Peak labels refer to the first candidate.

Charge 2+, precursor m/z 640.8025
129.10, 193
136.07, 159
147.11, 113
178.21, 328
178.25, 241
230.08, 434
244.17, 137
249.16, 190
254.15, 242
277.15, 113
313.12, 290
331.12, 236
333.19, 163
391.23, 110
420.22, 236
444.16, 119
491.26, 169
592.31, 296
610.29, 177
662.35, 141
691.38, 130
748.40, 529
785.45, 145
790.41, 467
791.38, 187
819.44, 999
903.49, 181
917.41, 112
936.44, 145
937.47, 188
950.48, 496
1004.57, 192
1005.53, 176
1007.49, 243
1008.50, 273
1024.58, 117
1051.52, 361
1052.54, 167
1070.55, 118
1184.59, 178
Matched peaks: {"y1-H2O": 129.10, "y1": 147.11, "b2": 230.08, "b3-H2O": 313.12, "b3": 331.12, "y2": 333.19, "y3": 420.22, "b4-H2O": 444.16, "y4": 491.26, "y5": 592.31, "y6": 691.38, "y7": 748.40, "y8": 819.44, "y9": 950.48, "y10": 1051.52}
Best candidate: NDTMAGVTASWK, probability 0.99
Modifications: none | Precursor error: +2.9 ppm | Explained intensity: 50% | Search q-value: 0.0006 | Protein: Uncharacterized protein (I4F81_009576, A0ACC3CBB7) | Neutral mass: 1279.590 Da | Residues the ladder does not order: N1-D2

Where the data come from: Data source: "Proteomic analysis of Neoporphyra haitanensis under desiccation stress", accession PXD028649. The sample was taken from Pyropia haitanensis. Freeze-dried thalli lysed in SDT buffer, acetone-precipitated, trypsin-digested, desalted; peptides fractionated and analysed by nano-LC (Easy-nLC 1200, PepMap C18) MS/MS on an Orbitrap Fusion Lumos; label-free quantification. The sample: material: thalli; treatment: desiccation to 5% relative water content. Digested with trypsin. Which instrument and fragmentation? Orbitrap Fusion Lumos and HCD.